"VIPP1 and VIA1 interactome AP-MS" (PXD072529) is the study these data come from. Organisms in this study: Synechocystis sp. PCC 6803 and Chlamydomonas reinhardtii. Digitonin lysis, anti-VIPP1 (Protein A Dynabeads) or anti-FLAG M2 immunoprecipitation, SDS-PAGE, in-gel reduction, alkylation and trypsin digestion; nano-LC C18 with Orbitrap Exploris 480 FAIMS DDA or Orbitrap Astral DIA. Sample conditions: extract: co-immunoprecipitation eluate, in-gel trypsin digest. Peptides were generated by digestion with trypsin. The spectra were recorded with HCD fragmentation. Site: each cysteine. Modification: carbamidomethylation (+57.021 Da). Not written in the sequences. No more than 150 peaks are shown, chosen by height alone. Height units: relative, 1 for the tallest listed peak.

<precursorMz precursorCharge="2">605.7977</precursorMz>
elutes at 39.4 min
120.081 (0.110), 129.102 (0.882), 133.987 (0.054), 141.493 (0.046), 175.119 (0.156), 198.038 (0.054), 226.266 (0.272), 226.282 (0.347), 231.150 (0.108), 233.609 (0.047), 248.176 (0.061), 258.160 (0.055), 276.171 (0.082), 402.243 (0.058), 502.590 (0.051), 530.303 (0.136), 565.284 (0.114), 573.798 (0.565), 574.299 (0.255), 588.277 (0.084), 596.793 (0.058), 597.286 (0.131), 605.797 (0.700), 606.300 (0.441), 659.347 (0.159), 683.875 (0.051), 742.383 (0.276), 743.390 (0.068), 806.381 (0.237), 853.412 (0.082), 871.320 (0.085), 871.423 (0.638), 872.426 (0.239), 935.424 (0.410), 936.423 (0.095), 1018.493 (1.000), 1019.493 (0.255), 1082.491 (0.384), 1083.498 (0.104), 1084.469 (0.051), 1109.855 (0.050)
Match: KEFTM(ox)PGQTR (very likely, 85%); or KFETM(ox)PGQTR (long shot, 5%)
Modifications: oxidation on M5; Cleavages seen: 4 of 9; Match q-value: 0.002; Taxon: Chlamydomonas reinhardtii; Neutral mass: 1209.581 Da; Stretches of unproven order: E2-F3, T4-Q8
Fragment matches for the leading candidate: 175.12 = y1, 276.17 = y2, 806.38 = y7, 1082.49 = y9, 935.42 = b8, 258.16 = y2-H2O, 742.38 = y7-CH4SO, 1018.49 = y9-CH4SO, 573.80 = precursor-CH4SO^2, 596.79 = precursor-H2O^2, 597.29 = precursor-NH3^2, 605.80 = precursor^2, 120.08 = imm(F), 574.30 = precursor-CH4SO^2 iso1, 606.30 = precursor^2 iso1, 743.39 = y7-CH4SO iso1, 936.42 = b8 iso1, 1019.49 = y9-CH4SO iso1, 1083.50 = y9 iso1